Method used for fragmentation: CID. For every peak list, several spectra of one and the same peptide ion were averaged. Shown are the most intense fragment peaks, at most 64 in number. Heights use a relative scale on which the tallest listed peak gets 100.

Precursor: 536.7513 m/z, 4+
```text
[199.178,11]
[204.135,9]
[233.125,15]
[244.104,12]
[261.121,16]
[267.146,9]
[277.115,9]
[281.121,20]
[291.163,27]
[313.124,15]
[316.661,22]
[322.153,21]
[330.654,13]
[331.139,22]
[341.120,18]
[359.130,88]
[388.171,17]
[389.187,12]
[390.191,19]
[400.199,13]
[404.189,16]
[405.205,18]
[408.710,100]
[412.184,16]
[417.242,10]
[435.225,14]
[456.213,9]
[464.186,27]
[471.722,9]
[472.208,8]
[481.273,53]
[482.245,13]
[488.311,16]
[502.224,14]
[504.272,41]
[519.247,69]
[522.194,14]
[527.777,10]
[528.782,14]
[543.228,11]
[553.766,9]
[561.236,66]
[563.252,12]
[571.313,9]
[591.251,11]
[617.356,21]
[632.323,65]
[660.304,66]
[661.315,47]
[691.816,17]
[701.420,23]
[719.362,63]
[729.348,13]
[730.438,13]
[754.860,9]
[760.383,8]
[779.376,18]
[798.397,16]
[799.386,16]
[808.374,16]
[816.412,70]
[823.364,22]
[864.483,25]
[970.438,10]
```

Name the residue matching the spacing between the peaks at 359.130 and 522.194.
The distance between the peaks is 163.064, which fits the residue mass of tyrosine (Y), 163.063.

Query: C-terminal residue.
Lysine, written K.

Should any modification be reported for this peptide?
The answer is no.

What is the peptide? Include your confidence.
DGWYPPGHGDVFPSLNNSGK 99%

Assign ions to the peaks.
- 204.135: y2
- 291.163: y3
- 405.205: y4
- 519.247: y5
- 632.323: y6
- 719.362: y7
- 816.412: y8
- 408.710: y8^2
- 482.245: y9^2
- 359.130: b3
- 522.194: b4
- 591.251: b11^2
- 502.224: y5-NH3
- 798.397: y8-H2O
- 799.386: y8-NH3
- 400.199: y8-NH3^2
- 754.860: y15-NH3^2
- 341.120: b3-H2O
- 331.139: a3
- 233.125: internal YP-CO
- 244.104: internal GW
- 261.121: internal YP
- 389.187: internal PPGH
- 464.186: internal PGHGD
- 561.236: internal PPGHGD
- 563.252: internal PGHGDV

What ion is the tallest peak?
m/z 408.710 is assigned as y8^2, that is, the last 8 residues (PSLNNSGK), charge 2+.

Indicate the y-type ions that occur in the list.
y2, y3, y4, y5, y6, y7, y8 and y9.